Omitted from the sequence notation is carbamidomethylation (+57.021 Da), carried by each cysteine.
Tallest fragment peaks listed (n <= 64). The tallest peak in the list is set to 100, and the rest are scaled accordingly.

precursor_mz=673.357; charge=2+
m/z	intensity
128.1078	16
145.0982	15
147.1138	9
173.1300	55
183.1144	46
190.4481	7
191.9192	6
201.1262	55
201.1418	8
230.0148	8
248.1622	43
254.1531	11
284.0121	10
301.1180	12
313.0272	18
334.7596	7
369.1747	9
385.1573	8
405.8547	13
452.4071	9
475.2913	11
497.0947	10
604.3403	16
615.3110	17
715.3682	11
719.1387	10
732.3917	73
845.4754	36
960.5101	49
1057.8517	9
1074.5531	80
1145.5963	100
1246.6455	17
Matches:
#1 VTANDLQENITK (0.99)
Modifications: none | Formula: C56H96N16O22 | Intensity explained: 81% | Neutral mass: 1344.699 Da
Explained peaks: 147.1138 y1; 248.1622 y2; 475.2913 y4; 604.3403 y5; 732.3917 y6; 845.4754 y7; 960.5101 y8; 1074.5531 y9; 1145.5963 y10; 1246.6455 y11; 201.1262 b2; 715.3682 y6-NH3; 615.3110 y11-NH3++; 183.1144 b2-H2O; 254.1531 b3-H2O; 369.1747 b4-NH3; 173.1300 a2; 301.1180 internal AND

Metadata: organism=Homo sapiens. The experiment used HCD for fragmentation.